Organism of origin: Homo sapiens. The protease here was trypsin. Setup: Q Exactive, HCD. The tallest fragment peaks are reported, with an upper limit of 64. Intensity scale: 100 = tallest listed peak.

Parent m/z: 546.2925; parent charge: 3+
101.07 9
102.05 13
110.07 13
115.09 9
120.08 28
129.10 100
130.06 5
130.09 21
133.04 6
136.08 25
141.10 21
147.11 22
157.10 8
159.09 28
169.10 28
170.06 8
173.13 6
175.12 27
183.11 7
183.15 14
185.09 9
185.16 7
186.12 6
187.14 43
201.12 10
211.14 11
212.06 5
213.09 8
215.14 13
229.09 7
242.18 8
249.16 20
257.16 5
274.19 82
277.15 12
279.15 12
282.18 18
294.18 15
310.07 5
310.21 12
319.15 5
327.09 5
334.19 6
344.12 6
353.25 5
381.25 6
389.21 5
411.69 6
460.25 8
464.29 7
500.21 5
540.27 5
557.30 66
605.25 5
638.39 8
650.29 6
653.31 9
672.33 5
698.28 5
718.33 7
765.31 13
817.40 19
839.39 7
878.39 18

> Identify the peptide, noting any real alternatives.
1) APIVTVGVNNDPADVR - firm

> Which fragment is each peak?
mz,ion
175.12,y1
274.19,y2
389.21,y3
460.25,y4
557.30,y5
279.15,y5++
672.33,y6
169.10,b2
282.18,b3
381.25,b4
638.39,b7
257.16,y2-NH3
540.27,y5-NH3
464.29,b5-H2O
141.10,a2
353.25,a4
310.21,internal-PIV
344.12,internal-NND

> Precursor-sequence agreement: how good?
Referenced to the computed m/z of 546.2933, the error is -1.4 ppm.

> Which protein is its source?
Condensin complex subunit 3 (NCAPG, Q9BPX3), residues 471 to 486.